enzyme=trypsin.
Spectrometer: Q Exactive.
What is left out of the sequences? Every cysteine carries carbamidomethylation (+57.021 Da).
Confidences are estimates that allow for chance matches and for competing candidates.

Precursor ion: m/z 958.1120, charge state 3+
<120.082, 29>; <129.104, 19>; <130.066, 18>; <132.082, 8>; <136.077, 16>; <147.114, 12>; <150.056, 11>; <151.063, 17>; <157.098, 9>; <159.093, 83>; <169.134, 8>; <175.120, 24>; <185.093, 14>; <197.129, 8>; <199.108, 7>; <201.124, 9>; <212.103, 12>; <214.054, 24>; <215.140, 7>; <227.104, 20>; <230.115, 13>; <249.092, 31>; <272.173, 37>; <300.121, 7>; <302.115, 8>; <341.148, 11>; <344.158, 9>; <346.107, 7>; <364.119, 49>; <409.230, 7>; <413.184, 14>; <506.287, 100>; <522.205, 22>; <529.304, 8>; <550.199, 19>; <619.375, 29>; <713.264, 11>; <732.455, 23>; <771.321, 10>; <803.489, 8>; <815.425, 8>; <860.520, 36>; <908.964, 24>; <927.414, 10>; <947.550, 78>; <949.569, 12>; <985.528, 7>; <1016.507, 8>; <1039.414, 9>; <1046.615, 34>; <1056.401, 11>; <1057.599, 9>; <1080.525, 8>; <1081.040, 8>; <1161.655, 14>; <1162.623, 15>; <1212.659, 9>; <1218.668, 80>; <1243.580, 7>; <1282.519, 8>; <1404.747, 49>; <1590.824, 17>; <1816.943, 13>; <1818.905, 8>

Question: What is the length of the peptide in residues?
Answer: It contains 24 residues.

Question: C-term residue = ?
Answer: R (arginine).

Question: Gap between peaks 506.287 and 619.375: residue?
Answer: A residue mass of 113.084, that of leucine or isoleucine (L/I), matches the observed gap of 113.088.

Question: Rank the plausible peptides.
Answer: TM[Oxidation]DWYTQNPEWWGDVSGALLPHPR (0.99)

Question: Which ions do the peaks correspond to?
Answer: 175.120 -> y1; 272.173 -> y2; 409.230 -> y3; 506.287 -> y4; 619.375 -> y5; 732.455 -> y6; 803.489 -> y7; 860.520 -> y8; 947.550 -> y9; 1046.615 -> y10; 1161.655 -> y11; 1218.668 -> y12; 1404.747 -> y13; 1590.824 -> y14; 908.964 -> y16^2; 249.092 -> b2; 364.119 -> b3; 550.199 -> b4; 713.264 -> b5; 1282.519 -> b10; 185.093 -> b2-CH4SO; 300.121 -> b3-CH4SO; 346.107 -> b3-H2O; 522.205 -> a4; 199.108 -> int PE-CO; 212.103 -> int NP; 227.104 -> int PE; 230.115 -> int TQ; 302.115 -> int DW; 341.148 -> int NPE; 344.158 -> int TQN; 413.184 -> int PEW; 136.077 -> immonium Y; 159.093 -> immonium W

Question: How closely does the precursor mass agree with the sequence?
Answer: Error +2.3 ppm vs. calculated m/z 958.1098.

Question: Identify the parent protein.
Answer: Trifunctional UDP-glucose 4,6-dehydratase/UDP-4-keto-6-deoxy-D-glucose 3,5-epimerase/UDP-4-keto-L-rhamnose-reductase RHM1 (RHM1, Q9SYM5), residues 315 to 338; it is shared, with other genes numbering 2.

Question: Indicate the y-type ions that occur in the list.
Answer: y1, y2, y3, y4, y5, y6, y7, y8, y9, y10, y11, y12, y13, y14 and y16.